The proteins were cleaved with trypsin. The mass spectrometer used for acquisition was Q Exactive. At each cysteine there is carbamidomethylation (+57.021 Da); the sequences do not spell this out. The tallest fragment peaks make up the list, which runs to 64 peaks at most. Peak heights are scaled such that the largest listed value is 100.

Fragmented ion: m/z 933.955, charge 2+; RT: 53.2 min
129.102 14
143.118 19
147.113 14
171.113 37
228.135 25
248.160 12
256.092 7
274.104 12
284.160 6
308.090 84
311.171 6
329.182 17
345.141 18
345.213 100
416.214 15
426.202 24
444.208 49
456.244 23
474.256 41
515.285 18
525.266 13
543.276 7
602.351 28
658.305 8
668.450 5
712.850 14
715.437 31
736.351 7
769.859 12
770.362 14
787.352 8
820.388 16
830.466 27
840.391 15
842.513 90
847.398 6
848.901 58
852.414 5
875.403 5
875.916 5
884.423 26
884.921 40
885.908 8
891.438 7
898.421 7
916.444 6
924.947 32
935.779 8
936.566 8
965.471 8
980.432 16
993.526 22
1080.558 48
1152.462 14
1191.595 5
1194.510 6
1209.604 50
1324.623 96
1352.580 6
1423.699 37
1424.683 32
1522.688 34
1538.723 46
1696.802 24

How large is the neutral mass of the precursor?
Evaluating 2 × (m/z − 1.00728) gives 1865.895 Da.

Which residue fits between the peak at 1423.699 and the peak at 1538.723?
Gap 115.024: aspartate (D), residue mass 115.027.

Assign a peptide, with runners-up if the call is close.
  VAGTDVDESYDLKEPTK | high

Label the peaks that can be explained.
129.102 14 y1-H2O
143.118 19 a2
147.113 14 y1
171.113 37 b2
228.135 25 b3
248.160 12 y2
256.092 7 int GTD-H2O
274.104 12 int GTD
284.160 6 ?
308.090 84 ?
311.171 6 b4-H2O
329.182 17 b4
345.141 18 int AGTD
345.213 100 y3
416.214 15 a5
426.202 24 b5-H2O
444.208 49 b5
456.244 23 y4-H2O
474.256 41 y4
515.285 18 a6
525.266 13 b6-H2O
543.276 7 b6
602.351 28 y5
658.305 8 b7
668.450 5 ?
712.850 14 ?
715.437 31 y6
736.351 7 ?
769.859 12 y13(2+)
770.362 14 y13(2+)+i
787.352 8 b8
820.388 16 y14(2+)
830.466 27 y7
840.391 15 y15-NH3(2+)
842.513 90 ?
847.398 6 ?
848.901 58 y15(2+)
852.414 5 ?
875.403 5 y16-H2O(2+)
875.916 5 ?
884.423 26 y16(2+)
884.921 40 y16(2+)+i
885.908 8 ?
891.438 7 ?
898.421 7 ?
916.444 6 ?
924.947 32 parent-H2O(2+)
935.779 8 ?
936.566 8 ?
965.471 8 ?
980.432 16 ?
993.526 22 y8
1080.558 48 y9
1152.462 14 b11
1191.595 5 y10-H2O
1194.510 6 ?
1209.604 50 y10
1324.623 96 y11
1352.580 6 ?
1423.699 37 y12
1424.683 32 ?
1522.688 34 b14
1538.723 46 y13
1696.802 24 y15

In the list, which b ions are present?
b2, b3, b4, b5, b6, b7, b8, b11 and b14.

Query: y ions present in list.
y1, y2, y3, y4, y5, y6, y7, y8, y9, y10, y11, y12, y13, y14, y15 and y16.

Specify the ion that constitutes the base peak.
At m/z 345.213 the ion is y3, which denotes the last 3 residues (PTK), charge 1+.